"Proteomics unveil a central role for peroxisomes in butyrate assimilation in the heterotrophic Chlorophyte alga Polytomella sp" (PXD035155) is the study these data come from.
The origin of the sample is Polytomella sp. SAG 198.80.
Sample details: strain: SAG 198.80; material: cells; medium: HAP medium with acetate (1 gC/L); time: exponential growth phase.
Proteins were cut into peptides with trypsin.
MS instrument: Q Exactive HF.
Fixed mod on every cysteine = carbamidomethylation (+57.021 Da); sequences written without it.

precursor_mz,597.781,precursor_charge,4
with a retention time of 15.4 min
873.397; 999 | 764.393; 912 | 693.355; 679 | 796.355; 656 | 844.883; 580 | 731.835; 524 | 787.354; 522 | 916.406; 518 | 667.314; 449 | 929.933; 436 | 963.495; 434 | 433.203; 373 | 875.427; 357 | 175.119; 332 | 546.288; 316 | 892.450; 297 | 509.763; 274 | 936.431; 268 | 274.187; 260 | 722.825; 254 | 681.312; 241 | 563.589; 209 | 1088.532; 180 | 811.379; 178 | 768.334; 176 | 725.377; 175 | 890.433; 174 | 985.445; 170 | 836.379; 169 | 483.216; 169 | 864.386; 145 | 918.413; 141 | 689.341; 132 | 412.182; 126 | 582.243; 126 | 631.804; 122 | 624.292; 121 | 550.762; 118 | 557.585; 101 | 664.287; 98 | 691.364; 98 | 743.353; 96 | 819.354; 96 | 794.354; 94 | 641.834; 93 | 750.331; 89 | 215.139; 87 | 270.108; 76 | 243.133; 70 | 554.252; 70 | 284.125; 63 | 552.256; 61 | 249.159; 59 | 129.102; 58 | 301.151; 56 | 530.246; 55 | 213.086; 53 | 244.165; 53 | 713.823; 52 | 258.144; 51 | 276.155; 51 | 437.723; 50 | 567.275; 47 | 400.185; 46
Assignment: ASEIELGPEEAEDERKEAEEK
Estimated probability: 0.99
Other possibilities: none found
Mods: none | Intensity explained: 41% | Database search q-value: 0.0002 | Protein match: PB1 domain-containing protein (PPAR00522_LOCUS13407, A0A7S0V5M7) | Precursor neutral mass: 2387.095 Da
Ion assignments: y1-H2O (129.102) | int EI-CO (215.139) | int EI (243.133) | y2-H2O (258.144) | b3-H2O (270.108) | y2 (276.155) | int GPE (284.125) | y8^2 (509.763) | b5 (530.246) | y14^3 (563.589) | y9^2 (567.275) | y11^2 (667.314) | y12-H2O^2 (722.825) | y12^2 (731.835) | y13-H2O^2 (787.354) | y13^2 (796.355) | y14^2 (844.883) | y15-H2O^2 (864.386) | y15^2 (873.397) | y16^2 (929.933) | y17-H2O^2 (985.445)
Likely interfering peptide: ETAQAFIGNDK/2 at m/z 597.29, with y4 (433.203) | y5 (546.288) | y6 (693.355) | y7 (764.393) | y8 (892.450)